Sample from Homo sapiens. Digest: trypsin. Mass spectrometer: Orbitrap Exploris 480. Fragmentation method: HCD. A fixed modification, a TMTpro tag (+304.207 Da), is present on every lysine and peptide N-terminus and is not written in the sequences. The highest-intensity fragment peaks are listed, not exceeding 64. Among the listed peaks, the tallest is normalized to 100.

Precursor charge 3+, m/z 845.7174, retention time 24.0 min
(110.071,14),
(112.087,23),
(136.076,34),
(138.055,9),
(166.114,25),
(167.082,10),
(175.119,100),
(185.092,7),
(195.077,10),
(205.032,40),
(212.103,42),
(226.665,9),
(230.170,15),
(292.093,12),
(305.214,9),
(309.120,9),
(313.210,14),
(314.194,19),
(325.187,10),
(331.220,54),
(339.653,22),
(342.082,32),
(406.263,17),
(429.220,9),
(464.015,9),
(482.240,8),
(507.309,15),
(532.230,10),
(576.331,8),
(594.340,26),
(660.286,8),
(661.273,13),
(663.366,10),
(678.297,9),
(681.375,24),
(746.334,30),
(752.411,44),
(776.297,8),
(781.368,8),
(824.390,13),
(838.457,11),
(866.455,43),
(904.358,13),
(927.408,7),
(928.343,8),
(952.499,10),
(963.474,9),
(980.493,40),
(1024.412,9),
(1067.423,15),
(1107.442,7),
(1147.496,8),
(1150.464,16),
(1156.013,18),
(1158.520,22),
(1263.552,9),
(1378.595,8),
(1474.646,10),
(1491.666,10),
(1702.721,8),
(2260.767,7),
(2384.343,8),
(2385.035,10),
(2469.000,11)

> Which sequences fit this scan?
1. TTSSANNPNLM[+15.9949]YQDECDRR (confidence 99%)

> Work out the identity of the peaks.
175.119: y1 | 331.220: y2 | 166.114: y2(2+) | 678.297: y5 | 339.653: y5(2+) | 406.263: b1 | 507.309: b2 | 594.340: b3 | 681.375: b4 | 752.411: b5 | 866.455: b6 | 980.493: b7 | 313.210: y2-H2O | 314.194: y2-NH3 | 429.220: y3-NH3 | 532.230: y4-NH3 | 660.286: y5-H2O | 661.273: y5-NH3 | 776.297: y6-NH3 | 904.358: y7-NH3 | 1067.423: y8-NH3 | 1491.666: y12-CH4SO | 576.331: b3-H2O | 663.366: b4-H2O | 963.474: b7-NH3 | 838.457: a6 | 952.499: a7 | 824.390: parent-CH4SO(3+) | 212.103: int(NP) | 325.187: int(PNL) | 112.087: R-NH3 immonium | 136.076: Y immonium | 305.214: whole tag

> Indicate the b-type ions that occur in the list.
b1, b2, b3, b4, b5, b6 and b7.

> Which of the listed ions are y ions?
y1, y2 and y5.

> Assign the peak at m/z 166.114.
The signal at m/z 166.114 is annotated y2(2+): the last 2 residues (RR), charge 2+.

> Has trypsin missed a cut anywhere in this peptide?
1 missed: after R18.